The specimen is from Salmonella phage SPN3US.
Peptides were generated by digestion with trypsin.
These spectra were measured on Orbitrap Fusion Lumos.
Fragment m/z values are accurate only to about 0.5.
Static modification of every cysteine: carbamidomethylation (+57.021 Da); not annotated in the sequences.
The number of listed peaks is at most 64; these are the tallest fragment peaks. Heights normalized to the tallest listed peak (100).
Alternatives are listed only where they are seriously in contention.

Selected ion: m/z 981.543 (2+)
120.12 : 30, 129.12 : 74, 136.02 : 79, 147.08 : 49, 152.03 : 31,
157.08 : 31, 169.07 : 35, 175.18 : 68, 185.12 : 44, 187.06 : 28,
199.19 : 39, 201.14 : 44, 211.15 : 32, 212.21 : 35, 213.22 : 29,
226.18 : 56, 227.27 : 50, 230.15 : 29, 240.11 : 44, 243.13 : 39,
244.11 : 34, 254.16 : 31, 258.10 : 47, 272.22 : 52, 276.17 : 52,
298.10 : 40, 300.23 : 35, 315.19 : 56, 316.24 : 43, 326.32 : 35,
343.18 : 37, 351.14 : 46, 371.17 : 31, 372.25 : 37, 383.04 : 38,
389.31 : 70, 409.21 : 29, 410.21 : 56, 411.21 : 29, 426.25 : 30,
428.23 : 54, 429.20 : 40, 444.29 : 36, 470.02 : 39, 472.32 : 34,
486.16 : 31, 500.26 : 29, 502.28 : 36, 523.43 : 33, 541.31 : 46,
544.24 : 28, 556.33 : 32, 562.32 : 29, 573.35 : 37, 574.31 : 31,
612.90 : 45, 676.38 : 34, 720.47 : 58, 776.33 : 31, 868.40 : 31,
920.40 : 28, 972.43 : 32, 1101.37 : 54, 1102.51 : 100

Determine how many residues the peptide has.
Residues: 17.

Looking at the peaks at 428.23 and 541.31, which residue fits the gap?
The observed gap, 113.08, agrees with the residue mass of leucine or isoleucine (L/I), 113.08.

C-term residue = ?
K, lysine.

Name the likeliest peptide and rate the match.
- LLNSILSEKEDFALIEK: 0.99

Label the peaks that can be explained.
m/z 147.08: y1 +K
m/z 276.17: y2 +E
m/z 389.31: y3 +I
m/z 502.28: y4 +L
m/z 573.35: y5 +A
m/z 720.47: y6 +F
m/z 428.23: b4
m/z 541.31: b5 +I
m/z 500.26: b9²⁺
m/z 129.12: y1-H2O
m/z 410.21: b4-H2O
m/z 199.19: a2
m/z 972.43: prec-H2O²⁺
m/z 120.12: imm(F)

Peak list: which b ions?
b4, b5 and b9.

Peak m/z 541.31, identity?
The peak at m/z 541.31 is assigned to b5, which represents the first 5 residues (LLNSI), charge 1+.